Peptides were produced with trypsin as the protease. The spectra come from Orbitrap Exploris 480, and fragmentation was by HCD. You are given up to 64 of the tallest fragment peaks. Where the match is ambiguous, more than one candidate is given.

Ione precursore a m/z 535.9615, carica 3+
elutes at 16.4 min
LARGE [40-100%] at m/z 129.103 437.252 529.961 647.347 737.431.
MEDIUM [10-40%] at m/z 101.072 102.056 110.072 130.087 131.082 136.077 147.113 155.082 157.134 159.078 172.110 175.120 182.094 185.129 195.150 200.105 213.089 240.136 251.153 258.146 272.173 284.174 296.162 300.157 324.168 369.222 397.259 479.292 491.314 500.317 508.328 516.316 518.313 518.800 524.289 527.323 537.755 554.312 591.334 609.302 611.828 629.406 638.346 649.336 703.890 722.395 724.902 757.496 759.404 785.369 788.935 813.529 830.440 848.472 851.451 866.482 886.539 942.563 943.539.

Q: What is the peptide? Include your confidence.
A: QALADAGLEPKDIHK
Confidence: confident

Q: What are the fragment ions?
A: a1 (101.072), imm(E) (102.056), imm(H) (110.072), y1-H2O (129.103), y1-NH3 (130.087), y1 (147.113), a2 (172.110), b2-H2O (182.094), b2 (200.105), y2 (284.174), b3-NH3 (296.162), internal-LAD (300.157), y6^2+ (369.222), y3 (397.259), y9^2+ (518.800), precursor-H2O^3+ (529.961), y10^2+ (554.312), b7-H2O (609.302), y11^2+ (611.828), y12-H2O^2+ (638.346), y12^2+ (647.347), y13^2+ (703.890), b8-H2O (722.395), y6 (737.431), y7-H2O (848.472), y7 (866.482)

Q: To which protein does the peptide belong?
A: Chaperone protein DnaK (dnaK, A0A1M6AB49, Desulfofundulus thermosubterraneus), residues 293 to 307; it is shared, with other genes numbering 1.